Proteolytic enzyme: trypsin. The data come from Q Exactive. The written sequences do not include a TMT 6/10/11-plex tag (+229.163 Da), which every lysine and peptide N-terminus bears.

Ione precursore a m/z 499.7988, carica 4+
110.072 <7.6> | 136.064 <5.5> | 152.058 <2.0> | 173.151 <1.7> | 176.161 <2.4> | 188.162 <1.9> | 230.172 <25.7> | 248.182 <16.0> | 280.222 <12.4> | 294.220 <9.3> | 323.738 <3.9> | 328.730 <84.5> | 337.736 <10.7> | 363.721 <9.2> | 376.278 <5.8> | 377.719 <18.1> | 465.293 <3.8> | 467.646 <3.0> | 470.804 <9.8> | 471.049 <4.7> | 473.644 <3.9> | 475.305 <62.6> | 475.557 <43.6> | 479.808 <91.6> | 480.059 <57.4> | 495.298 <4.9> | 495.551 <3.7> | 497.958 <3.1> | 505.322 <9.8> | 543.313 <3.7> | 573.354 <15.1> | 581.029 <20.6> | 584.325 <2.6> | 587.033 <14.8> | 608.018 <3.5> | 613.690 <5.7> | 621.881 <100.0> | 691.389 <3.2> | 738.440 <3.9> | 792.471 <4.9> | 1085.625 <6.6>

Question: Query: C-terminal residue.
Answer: K (lysine).

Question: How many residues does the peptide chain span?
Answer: 9 amino acid residues.

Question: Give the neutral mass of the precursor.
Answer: 1995.166 Da. Working: subtract the proton mass 1.00728 from the m/z, then multiply by 4.

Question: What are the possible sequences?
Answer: KS[Phospho]PPKADEK
Confidence: secure
Alternative assignments: none

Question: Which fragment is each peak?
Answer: 230.172 intact tag; 294.220 b1^2; 328.730 b2-H3PO4^2; 376.278 y1; 377.719 b2^2; 475.305 precursor-H3PO4^4; 475.557 precursor-H3PO4^4 M+1; 495.298 precursor-H2O^4; 495.551 precursor-H2O^4 M+1; 497.958 b7^3; 505.322 y2; 573.354 y6^2; 621.881 y7^2; 691.389 y4; 738.440 internal PPKAD

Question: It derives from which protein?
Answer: Peptidyl-prolyl cis-trans isomerase G (PPIG, Q13427), residues 289 to 297.

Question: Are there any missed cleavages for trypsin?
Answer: The chain stayed uncut after K1 and K5, which makes 2.

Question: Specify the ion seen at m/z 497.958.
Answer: Identity of m/z 497.958: b7^3 - the first 7 residues (KSPPKAD), charge 3+.